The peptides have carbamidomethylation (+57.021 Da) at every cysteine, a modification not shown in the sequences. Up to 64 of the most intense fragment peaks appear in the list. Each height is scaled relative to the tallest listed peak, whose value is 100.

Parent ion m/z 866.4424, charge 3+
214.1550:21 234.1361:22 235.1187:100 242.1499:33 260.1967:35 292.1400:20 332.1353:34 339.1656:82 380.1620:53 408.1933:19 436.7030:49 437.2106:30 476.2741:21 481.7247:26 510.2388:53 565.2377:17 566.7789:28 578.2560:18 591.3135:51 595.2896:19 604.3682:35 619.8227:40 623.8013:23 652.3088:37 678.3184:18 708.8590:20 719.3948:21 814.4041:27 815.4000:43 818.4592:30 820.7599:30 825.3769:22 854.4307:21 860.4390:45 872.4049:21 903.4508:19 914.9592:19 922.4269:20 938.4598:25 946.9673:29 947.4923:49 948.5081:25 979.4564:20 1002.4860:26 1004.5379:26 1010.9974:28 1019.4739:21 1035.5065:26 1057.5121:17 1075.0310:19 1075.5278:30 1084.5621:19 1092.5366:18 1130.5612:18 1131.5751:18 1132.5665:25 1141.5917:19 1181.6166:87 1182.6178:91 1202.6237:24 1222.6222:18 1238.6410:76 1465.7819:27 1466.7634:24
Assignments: nothing assigned
Match: no peptide assigned

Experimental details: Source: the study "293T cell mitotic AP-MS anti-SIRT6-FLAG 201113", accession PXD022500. The sample derives from Homo sapiens. Sample conditions: strain: HEK293T; material: cells; treatment: paclitaxel (mitotic arrest); time: mitosis; medium: DMEM with 10% fetal bovine serum; extract: anti-FLAG immunoprecipitation, in-gel digest. Digestion protease: trypsin. Setup: Q Exactive HF, HCD.